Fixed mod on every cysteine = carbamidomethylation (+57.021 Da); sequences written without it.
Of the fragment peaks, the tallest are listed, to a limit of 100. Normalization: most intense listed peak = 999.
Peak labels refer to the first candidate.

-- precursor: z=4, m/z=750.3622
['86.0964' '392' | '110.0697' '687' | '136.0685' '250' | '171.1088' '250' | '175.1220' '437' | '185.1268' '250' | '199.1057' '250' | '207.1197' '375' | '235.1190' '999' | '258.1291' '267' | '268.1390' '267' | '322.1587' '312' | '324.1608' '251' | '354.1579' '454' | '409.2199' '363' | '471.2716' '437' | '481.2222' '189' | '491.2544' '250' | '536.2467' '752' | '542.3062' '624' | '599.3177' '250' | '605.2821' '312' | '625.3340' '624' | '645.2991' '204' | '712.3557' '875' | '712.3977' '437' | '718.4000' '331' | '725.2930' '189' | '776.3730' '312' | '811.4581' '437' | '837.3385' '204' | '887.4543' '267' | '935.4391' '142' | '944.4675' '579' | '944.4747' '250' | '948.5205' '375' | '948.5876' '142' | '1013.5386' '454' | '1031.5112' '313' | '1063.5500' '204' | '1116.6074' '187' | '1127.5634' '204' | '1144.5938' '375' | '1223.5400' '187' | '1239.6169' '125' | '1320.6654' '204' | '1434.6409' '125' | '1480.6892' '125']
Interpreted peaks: {"175.1220": "y1", "471.2716": "y5", "542.3062": "y6", "776.3730": "y8", "185.1268": "b2", "409.2199": "b4", "944.4675": "b9", "1031.5112": "b10", "1144.5938": "b11", "1480.6892": "y14-H2O", "625.3340": "b6-H2O", "712.3557": "b7-H2O", "536.2467": "int(PHSVD)", "86.0964": "immonium L/I", "110.0697": "immonium H"}
Putative peptide: ALSHPHSVDSLPTSANQEDHVSM[Oxidation]APAAGR, 90%
Mods: oxidation on M23
Molecular formula: C124H196N40O45S
Calculated monoisotopic mass: 2997.3999 Da
Error: +6.6 ppm
Intensity explained: 43%
Bonds covered: 9 of 28
From protein: Histidine ammonia-lyase (hutH, A6T6L1)
Residues: 399-427
Observed mass: 2997.420 Da
Order not shown by the fragments: A1-L2, S3-H4, P5-D9, P12-V21, S22-M23, P25-G28

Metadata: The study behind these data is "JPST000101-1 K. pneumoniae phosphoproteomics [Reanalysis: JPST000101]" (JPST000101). The analysed material came from Klebsiella pneumoniae. Sample details: extract: phosphopeptide enrichment. Enzymatic digestion was performed using trypsin. Spectra were acquired on TripleTOF 5600.